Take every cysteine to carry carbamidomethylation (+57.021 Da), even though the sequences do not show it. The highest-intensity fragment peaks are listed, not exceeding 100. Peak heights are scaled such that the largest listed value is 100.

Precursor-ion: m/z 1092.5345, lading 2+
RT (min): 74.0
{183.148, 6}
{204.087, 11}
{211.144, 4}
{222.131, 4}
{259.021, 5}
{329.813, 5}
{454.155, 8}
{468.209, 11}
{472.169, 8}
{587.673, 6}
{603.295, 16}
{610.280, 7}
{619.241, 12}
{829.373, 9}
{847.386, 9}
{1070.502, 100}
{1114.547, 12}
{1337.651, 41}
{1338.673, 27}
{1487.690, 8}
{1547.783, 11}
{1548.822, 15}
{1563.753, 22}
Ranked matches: {"ESGTDFPIPAVPPGTDPETEK": "60%", "something unlisted": "40%"}
Annotation: 183.15 [internal PI-CO], 211.14 [internal PI], 468.21 [internal PPGTD], 472.17 [b(5)-H2O], 603.30 [y(5)], 619.24 [b(6)-H2O], 829.37 [b(8)-H2O], 847.39 [b(8)], 1070.50 [y(10)], 1114.55 [b(11)], 1337.65 [y(13)], 1547.78 [y(15)], 1563.75 [b(16)-H2O]

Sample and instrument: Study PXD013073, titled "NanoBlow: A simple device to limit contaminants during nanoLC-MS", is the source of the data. The sample originates from Mus musculus. Sample details: material: brain tryptic digest; dose: 100 ng peptide injected. The enzyme used for digestion was trypsin. Note that the data were acquired on Q Exactive with HCD fragmentation.